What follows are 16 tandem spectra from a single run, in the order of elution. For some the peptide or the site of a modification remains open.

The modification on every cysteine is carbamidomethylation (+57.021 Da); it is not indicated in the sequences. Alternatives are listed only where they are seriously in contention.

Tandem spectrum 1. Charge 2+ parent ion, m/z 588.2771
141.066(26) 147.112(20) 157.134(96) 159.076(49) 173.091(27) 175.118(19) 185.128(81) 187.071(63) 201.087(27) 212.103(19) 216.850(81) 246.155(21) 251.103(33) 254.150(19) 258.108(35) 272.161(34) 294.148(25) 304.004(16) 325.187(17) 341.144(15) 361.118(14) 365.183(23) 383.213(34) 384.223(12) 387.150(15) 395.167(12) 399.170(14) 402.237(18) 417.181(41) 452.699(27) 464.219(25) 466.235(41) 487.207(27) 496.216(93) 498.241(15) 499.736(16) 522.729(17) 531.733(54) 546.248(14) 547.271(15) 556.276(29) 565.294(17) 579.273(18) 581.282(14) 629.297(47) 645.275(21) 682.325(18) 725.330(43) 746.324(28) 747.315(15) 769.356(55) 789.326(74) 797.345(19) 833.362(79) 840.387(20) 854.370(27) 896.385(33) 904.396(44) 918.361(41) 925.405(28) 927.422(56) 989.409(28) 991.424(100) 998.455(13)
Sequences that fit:
1. LASASTM[+15.9949]DHAR [99%]
Peaks accounted for: 175.12 y1; 246.16 y2; 383.21 y3; 498.24 y4; 645.28 y5; 746.32 y6; 833.36 y7; 417.18 y7(2+); 904.40 y8; 452.70 y8(2+); 991.42 y9; 496.22 y9(2+); 531.73 y10(2+); 185.13 b2; 272.16 b3; 581.28 y5-CH4SO; 682.33 y6-CH4SO; 769.36 y7-CH4SO; 927.42 y9-CH4SO; 464.22 y9-CH4SO(2+); 487.21 y9-H2O(2+); 499.74 y10-CH4SO(2+); 522.73 y10-H2O(2+); 254.15 b3-H2O; 325.19 b4-H2O; 157.13 a2; 556.28 prec-CH4SO(2+); 579.27 prec-H2O(2+); 141.07 int. AS-H2O; 159.08 int. AS

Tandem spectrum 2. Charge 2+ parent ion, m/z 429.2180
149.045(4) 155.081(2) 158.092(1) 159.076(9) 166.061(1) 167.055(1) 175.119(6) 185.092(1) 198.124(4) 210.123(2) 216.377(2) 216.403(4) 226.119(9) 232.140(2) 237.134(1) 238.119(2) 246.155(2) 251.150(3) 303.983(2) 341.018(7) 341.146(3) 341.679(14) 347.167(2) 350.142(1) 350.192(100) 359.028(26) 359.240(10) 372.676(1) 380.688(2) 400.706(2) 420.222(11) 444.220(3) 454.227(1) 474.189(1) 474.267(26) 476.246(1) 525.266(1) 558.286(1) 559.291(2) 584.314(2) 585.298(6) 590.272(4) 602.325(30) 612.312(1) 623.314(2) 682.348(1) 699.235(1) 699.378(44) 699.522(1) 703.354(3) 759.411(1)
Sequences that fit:
1. HIYPGDR [60%]
Peaks accounted for: 175.12 y1; 347.17 y3; 444.22 y4; 251.15 b2; 158.09 y1-NH3; 703.35 y6-NH3

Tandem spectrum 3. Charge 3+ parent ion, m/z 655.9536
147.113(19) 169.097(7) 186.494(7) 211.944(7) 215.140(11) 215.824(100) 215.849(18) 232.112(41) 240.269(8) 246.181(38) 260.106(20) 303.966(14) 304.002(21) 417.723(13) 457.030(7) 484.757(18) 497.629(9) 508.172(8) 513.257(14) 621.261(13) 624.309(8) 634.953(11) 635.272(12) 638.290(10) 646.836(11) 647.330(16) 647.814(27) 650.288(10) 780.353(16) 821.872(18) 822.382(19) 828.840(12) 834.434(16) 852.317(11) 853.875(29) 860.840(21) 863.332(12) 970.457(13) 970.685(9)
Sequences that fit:
1. CVM[+15.9949]AQYN[+0.9840]RHDSPEDVK [45%]
2. CVM[+15.9949]AQ[+0.9840]YNRHDSPEDVK [15%]
The peaks do not settle the modification site.
Peaks accounted for for the leading candidate: 147.11 y1; 246.18 y2; 780.35 y13(2+); 853.88 y14(2+); 260.11 b2; 860.84 b14(2+); 821.87 y14-CH4SO(2+); 852.32 b14-NH3(2+); 232.11 a2

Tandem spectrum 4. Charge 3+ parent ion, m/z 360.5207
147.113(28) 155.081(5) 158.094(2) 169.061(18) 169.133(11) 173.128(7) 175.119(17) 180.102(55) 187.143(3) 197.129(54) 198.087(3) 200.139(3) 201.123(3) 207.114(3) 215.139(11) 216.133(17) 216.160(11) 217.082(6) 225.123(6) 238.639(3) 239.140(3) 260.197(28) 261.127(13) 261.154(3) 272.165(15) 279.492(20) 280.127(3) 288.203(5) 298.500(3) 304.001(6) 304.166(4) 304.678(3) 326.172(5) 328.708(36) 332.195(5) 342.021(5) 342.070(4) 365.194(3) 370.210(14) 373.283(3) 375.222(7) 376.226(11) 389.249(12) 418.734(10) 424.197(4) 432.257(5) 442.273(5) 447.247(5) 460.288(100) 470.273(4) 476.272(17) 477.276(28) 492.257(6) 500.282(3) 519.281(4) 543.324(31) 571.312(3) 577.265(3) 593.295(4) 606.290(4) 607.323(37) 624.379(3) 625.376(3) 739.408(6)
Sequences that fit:
1. EGGPN[+0.9840]NHLLK [60%]
2. EGGPNN[+0.9840]HLLK [40%]
The peaks do not settle the modification site.
Peaks accounted for for the leading candidate: 147.11 y1; 260.20 y2; 373.28 y3; 187.14 y3(2+); 624.38 y5; 739.41 y6; 370.21 y6(2+); 418.73 y7(2+); 279.49 y7(3+); 447.25 y8(2+); 298.50 y8(3+); 169.06 b2-H2O

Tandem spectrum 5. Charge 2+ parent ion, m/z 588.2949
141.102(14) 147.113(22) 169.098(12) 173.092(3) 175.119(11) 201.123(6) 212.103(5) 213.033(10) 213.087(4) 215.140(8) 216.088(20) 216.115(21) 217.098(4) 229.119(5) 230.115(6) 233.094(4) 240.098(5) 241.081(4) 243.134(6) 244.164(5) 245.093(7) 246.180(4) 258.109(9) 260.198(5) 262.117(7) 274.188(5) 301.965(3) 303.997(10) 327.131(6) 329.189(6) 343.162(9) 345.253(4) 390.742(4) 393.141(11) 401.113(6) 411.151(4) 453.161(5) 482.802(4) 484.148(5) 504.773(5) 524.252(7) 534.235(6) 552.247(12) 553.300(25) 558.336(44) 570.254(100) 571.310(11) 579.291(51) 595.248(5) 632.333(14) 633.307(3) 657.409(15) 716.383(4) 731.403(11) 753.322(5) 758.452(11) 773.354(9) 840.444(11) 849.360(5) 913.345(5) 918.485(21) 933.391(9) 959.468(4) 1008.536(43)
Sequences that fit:
1. QECTVGNIVR [99%]
Peaks accounted for: 175.12 y1; 274.19 y2; 558.34 y5; 657.41 y6; 758.45 y7; 918.49 y8; 258.11 b2; 240.10 b2-H2O; 241.08 b2-NH3; 401.11 b3-NH3; 230.12 a2; 579.29 prec-H2O(2+)

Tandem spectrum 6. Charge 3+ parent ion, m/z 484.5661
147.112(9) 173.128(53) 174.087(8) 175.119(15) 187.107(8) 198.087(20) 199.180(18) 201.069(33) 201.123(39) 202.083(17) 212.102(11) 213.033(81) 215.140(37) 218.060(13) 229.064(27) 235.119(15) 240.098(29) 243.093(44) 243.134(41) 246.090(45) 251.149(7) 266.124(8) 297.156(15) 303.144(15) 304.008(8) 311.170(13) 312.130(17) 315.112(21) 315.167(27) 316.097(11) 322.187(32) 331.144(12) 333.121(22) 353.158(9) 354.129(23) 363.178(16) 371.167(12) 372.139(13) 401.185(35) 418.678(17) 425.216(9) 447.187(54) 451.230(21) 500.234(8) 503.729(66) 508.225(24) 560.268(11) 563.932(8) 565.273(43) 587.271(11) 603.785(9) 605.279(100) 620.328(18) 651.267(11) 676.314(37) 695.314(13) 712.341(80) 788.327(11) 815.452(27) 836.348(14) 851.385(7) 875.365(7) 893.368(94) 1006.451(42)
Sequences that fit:
1. VASEEAVEADQFR isolated at M+1 [65%]
Peaks accounted for: 175.12 y1; 322.19 y2; 565.27 y4; 676.31 y12(2+); 587.27 b6

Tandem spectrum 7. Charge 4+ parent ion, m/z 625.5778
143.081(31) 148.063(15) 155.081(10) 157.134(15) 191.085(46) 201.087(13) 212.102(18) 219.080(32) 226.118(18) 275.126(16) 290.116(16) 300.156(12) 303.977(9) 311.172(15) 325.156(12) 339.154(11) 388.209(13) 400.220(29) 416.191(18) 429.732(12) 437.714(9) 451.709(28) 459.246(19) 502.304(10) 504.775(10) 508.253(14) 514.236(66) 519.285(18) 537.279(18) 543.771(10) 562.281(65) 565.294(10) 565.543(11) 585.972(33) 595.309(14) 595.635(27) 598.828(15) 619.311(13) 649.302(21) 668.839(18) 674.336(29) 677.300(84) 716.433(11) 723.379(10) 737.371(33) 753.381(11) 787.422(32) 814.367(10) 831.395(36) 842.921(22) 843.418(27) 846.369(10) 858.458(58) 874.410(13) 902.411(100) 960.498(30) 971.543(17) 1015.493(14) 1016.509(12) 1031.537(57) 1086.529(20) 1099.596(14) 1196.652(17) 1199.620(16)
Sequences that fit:
1. GLNATSVELQEGQEALAPALHGHR isolated at M+1 [55%]
Peaks accounted for: 787.42 y7; 858.46 y8; 429.73 y8(2+); 971.54 y9; 619.31 y17(3+)

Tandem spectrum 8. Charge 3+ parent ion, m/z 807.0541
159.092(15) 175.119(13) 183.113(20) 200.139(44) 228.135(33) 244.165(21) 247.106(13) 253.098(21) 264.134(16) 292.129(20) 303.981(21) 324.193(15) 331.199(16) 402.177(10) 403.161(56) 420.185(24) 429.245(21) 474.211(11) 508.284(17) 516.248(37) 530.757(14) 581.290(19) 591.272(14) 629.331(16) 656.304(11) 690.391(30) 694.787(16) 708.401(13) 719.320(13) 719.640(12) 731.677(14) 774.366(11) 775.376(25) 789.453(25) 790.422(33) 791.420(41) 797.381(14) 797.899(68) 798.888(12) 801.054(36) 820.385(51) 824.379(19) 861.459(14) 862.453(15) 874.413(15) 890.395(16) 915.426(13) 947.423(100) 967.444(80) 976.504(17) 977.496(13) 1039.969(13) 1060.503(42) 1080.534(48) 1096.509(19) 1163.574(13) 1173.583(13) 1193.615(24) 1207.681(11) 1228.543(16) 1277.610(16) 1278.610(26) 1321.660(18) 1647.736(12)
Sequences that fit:
1. QVLGQM[+15.9949]VTDEELLGDGHSYSPK [75%]
Peaks accounted for: 244.17 y2; 331.20 y3; 581.29 y5; 775.38 y7; 890.40 y8; 947.42 y9; 474.21 y9(2+); 1060.50 y10; 530.76 y10(2+); 1173.58 y11; 1647.74 y15; 824.38 y15(2+); 1039.97 y19(2+); 1096.51 y20(2+); 228.14 b2; 324.19 b3-NH3; 508.28 b5-H2O; 656.30 b6-NH3; 708.40 b7-CH4SO; 1228.54 b11-H2O; 200.14 a2; 801.05 prec-H2O(3+)

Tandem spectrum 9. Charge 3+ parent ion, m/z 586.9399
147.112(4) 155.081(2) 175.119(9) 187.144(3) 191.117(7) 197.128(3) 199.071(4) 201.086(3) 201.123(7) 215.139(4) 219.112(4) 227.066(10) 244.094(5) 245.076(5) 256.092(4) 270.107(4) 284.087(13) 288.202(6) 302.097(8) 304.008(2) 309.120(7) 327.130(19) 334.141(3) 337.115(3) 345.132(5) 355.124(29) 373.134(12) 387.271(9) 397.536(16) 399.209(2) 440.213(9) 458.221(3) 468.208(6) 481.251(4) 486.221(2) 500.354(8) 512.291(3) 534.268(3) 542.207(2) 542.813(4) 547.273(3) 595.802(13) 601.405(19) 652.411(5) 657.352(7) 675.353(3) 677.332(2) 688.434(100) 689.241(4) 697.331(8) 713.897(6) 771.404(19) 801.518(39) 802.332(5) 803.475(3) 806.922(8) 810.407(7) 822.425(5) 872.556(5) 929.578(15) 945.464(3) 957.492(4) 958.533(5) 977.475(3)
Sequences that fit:
1. PADEEM[+15.9949]LFIYSHYK [80%]
Peaks accounted for: 147.11 y1; 534.27 y4; 697.33 y5; 810.41 y6; 957.49 y7; 542.21 b5; 689.24 b6; 802.33 b7

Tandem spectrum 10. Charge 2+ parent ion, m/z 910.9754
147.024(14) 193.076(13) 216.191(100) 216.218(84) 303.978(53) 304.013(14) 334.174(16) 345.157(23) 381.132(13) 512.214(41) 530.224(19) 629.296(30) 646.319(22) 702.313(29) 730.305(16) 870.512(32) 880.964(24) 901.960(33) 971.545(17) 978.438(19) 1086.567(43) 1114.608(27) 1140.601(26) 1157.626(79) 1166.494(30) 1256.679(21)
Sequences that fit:
1. QSFTTVADTPEN[+0.9840]LRLK [40%]
2. QSFTTVADTPENLR[+0.9840]LK [20%]
The peaks do not settle the modification site.
Peaks accounted for for the leading candidate: 870.51 y7; 971.55 y8; 1086.57 y9; 1157.63 y10; 1256.68 y11; 1140.60 y10-NH3; 345.16 b3-H2O; 646.32 b6-H2O; 901.96 prec-H2O(2+)

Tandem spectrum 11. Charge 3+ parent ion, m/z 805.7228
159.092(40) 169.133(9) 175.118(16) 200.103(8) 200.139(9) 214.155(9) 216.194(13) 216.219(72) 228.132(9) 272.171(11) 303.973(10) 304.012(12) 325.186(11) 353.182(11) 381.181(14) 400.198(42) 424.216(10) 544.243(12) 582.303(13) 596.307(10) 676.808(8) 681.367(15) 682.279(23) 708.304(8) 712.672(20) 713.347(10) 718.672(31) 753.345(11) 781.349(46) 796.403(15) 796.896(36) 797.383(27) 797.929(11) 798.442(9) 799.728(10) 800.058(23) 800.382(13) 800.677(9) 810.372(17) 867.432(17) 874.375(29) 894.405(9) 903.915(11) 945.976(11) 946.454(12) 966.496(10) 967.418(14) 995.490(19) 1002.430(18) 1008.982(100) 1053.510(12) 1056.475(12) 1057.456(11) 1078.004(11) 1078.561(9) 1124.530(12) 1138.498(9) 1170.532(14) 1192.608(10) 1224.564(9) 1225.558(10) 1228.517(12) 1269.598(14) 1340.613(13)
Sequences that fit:
1. LDDGHLN[+0.9840]NSLGSPVQADVYFPR [40%]
2. LDDGHLNN[+0.9840]SLGSPVQADVYFPR [40%]
The peaks do not settle the modification site.
Peaks accounted for for the leading candidate: 175.12 y1; 272.17 y2; 582.30 y4; 681.37 y5; 796.40 y6; 867.43 y7; 995.49 y8; 596.31 y10(2+); 967.42 b9; 1224.56 b12; 810.37 b16(2+); 799.73 prec-H2O(3+); 800.06 prec-NH3(3+); 1225.56 b12 isotope

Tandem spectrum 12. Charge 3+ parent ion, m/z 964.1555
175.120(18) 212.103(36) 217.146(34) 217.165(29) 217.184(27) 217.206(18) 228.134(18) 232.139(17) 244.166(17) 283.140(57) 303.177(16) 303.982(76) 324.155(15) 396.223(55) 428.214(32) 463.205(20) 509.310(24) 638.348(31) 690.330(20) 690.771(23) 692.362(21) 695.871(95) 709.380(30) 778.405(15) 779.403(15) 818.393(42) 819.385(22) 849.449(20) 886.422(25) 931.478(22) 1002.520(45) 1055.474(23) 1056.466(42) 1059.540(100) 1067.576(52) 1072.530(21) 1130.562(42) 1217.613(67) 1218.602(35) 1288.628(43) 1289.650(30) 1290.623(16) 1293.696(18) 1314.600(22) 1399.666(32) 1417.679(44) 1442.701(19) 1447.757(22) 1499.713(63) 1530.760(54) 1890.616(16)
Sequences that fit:
1. DLARDESVWLEQGPPEPSEPAVVAAAR isolated at M+1 [90%]
Peaks accounted for: 175.12 y1; 1067.58 y11; 1293.70 y13; 695.87 y14(2+); 1447.76 y15; 1002.52 y19(2+); 1217.61 y23(2+); 886.42 b8; 1442.70 b12; 1499.71 b13; 638.35 y13-H2O(2+); 779.40 y16-H2O(2+); 1055.47 b9-NH3; 283.14 int. QGP; 324.16 int. PPE; 428.21 int. LEQG; 509.31 int. PAVVAA

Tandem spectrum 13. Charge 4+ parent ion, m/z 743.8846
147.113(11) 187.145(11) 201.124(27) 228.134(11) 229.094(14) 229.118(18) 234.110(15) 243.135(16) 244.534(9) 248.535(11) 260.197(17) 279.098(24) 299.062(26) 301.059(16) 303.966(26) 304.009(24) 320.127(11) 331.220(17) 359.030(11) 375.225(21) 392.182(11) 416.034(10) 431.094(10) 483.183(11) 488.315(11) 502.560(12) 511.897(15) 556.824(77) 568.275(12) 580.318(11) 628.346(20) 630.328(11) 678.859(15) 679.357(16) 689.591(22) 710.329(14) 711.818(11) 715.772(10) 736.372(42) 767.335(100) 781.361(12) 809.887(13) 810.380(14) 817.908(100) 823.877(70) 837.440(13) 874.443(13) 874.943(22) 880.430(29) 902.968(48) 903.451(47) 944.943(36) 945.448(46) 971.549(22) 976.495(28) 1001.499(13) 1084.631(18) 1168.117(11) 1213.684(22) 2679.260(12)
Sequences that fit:
1. NPPSARN[+0.9840]GGHETDAQILELNQQLLDLK [70%]
2. N[+0.9840]PPSARNGGHETDAQILELNQQLLDLK [10%]
3. NPPSARNGGHETDAQ[+0.9840]ILELNQQLLDLK [5%]
The peaks do not settle the modification site.
Peaks accounted for for the leading candidate: 147.11 y1; 260.20 y2; 375.23 y3; 488.32 y4; 971.55 y8; 1084.63 y9; 1213.68 y10; 767.34 b15(2+); 511.90 b15(3+); 823.88 b16(2+); 880.43 b17(2+); 944.94 b18(2+); 1001.50 b19(2+); 483.18 int. HETD; 945.45 b18(2+) isotope

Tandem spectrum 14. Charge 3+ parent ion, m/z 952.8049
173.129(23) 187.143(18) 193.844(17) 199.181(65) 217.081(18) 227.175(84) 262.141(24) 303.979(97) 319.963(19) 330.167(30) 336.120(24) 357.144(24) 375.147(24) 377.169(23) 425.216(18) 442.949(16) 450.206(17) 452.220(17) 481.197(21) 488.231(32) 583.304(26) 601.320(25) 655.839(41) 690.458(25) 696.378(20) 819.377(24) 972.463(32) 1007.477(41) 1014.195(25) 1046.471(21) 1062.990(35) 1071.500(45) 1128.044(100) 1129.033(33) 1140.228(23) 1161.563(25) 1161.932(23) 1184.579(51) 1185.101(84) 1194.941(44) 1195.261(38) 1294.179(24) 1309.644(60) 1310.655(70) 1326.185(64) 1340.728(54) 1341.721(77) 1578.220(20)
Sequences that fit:
1. GTSEILLQAETLAQEHDSLSQQVDDK isolated at M+1 [90%]
Peaks accounted for: 262.14 y2; 377.17 y3; 819.38 y7; 1007.48 y18(2+); 1071.50 y19(2+); 1128.04 y20(2+); 1184.58 y21(2+); 375.15 b4; 488.23 b5; 601.32 b6; 1062.99 y19-NH3(2+); 357.14 b4-H2O; 583.30 b6-H2O; 330.17 int. SEI

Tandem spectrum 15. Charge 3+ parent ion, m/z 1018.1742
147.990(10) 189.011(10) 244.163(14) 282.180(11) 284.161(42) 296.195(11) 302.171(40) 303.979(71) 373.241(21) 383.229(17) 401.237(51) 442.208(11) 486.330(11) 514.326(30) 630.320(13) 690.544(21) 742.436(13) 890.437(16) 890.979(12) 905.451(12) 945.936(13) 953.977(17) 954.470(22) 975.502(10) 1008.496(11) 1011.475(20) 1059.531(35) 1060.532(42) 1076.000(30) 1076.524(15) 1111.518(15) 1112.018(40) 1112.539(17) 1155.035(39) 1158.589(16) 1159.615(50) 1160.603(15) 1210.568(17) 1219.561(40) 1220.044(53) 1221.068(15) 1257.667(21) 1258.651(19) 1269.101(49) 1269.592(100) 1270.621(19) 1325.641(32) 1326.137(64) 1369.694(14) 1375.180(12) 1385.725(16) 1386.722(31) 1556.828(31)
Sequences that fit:
1. TSLVIVESAEDQPQAFERLDEEAAFQK isolated at M+2 [90%]
Peaks accounted for: 953.98 y16(2+); 1011.48 y17(2+); 1076.00 y18(2+); 1111.52 y19(2+); 1155.04 y20(2+); 1219.56 y21(2+); 1269.10 y22(2+); 1325.64 y23(2+); 1375.18 y24(2+); 302.17 b3; 401.24 b4; 514.33 b5; 742.44 b7; 1369.69 b13; 1210.57 y21-H2O(2+); 284.16 b3-H2O; 383.23 b4-H2O; 1270.62 b23-H2O(2+); 486.33 a5; 1112.02 y19(2+) isotope; 1269.59 y22(2+) isotope; 1326.14 y23(2+) isotope

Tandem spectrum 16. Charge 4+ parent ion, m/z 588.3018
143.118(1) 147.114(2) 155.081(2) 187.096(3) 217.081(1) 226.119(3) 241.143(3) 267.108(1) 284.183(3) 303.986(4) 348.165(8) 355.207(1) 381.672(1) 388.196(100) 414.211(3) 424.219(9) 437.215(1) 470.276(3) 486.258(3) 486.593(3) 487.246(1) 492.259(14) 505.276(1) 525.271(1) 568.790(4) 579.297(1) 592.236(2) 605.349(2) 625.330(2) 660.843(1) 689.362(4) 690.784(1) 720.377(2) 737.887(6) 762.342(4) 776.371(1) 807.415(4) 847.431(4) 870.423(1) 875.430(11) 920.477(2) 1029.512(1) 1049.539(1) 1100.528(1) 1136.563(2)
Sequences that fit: unidentified

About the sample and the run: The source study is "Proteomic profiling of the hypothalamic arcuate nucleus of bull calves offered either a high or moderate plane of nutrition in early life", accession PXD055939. The origin of the sample is Bos taurus. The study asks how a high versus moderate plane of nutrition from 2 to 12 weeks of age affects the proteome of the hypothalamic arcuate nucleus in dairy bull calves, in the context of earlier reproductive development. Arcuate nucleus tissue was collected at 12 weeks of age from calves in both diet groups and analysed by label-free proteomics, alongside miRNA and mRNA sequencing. Conditions of this sample: material: hypothalamic arcuate nucleus. The proteins underwent trypsin digestion. Spectra were recorded on Q Exactive HF using HCD fragmentation.